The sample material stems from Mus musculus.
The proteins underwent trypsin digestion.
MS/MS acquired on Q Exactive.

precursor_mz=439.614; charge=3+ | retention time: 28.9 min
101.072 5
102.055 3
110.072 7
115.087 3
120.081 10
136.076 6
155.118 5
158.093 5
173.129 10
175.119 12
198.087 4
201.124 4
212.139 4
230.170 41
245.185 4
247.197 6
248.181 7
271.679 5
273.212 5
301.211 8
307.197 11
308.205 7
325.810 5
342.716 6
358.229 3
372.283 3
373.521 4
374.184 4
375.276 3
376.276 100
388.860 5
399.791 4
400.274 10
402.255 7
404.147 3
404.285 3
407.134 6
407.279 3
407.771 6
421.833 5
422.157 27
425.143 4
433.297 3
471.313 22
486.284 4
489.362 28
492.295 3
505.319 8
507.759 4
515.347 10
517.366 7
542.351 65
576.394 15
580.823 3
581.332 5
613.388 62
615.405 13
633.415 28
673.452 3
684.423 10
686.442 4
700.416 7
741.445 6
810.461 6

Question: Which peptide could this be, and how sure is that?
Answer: [TMT6plex]-AVAAAAGSLK[TMT6plex]
Probability: 99%

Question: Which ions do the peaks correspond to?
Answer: 376.276 is y1+; 542.351 is b4+; 613.388 is b5+; 230.170 is tag ion; 489.362 is y2+; 633.415 is y4+; 471.313 is b3+; 576.394 is y3+; 615.405 is y4-H2O+; 684.423 is b6+; 400.274 is b2+; 173.129 is SL-CO internal; 301.211 is b1+; 308.205 is y4-H2O++; 810.461 is b8-H2O+; 741.445 is b7+; 273.212 is a1+; 245.185 is y2++; 686.442 is y5-H2O+; 201.124 is SL internal; 372.283 is a2+

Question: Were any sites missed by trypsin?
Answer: Missed cleavages: none.

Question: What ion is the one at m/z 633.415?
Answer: m/z: 633.415 | Ion: y4+ | Description: the last 4 residues (GSLK), charge 1+

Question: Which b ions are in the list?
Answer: b1, b2, b3, b4, b5, b6 and b7.